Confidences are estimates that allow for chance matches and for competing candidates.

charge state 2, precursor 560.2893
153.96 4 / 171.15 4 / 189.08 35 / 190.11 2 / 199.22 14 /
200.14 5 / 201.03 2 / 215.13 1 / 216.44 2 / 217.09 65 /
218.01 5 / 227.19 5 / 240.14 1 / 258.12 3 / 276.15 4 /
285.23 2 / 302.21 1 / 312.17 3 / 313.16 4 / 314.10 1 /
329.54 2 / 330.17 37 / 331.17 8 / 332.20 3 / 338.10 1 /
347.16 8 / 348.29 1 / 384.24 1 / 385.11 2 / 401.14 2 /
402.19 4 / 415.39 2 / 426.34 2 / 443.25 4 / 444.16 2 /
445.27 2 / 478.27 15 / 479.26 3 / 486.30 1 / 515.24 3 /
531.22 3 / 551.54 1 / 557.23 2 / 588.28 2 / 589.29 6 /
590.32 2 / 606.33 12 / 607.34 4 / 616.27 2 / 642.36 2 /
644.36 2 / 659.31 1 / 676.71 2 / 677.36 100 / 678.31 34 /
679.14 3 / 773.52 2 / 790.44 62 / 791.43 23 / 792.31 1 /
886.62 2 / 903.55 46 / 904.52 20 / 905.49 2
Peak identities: {"a2": 189.08, "b2-H2O": 199.22, "b2": 217.09, "y2-H2O": 258.12, "y2": 276.15, "b3-H2O": 312.17, "b3": 330.17, "y3": 347.16, "a4": 415.39, "b4": 443.25, "y4": 478.27, "y4 iso1": 479.26, "y5-H2O": 588.28, "y5-NH3": 589.29, "y5-NH3 iso1": 590.32, "y5": 606.33, "y5 iso1": 607.34, "b6": 642.36, "y6": 677.36, "y6 iso1": 678.31, "y7": 790.44, "y7 iso1": 791.43, "y8": 903.55, "y8 iso1": 904.52}
Putative peptide: SELIAQMAEK (prob. 0.99)
Calculated monoisotopic mass: 1118.5642 Da | Bonds covered: 7 of 9 | Neutral mass: 1118.564 Da | Stretches of unproven order: S1-E2, E9-K10

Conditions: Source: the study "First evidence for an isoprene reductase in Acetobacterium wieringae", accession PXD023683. Sample details: organism: enrichment culture (Acetobacterium wieringae and Comamonas sp.); material: cells; medium: H2/bicarbonate minimal medium; treatment: no isoprene; time: 10 days. The digestion used trypsin. Acquired on Orbitrap Fusion Lumos with HCD. Fragment m/z values are accurate only to about 0.5.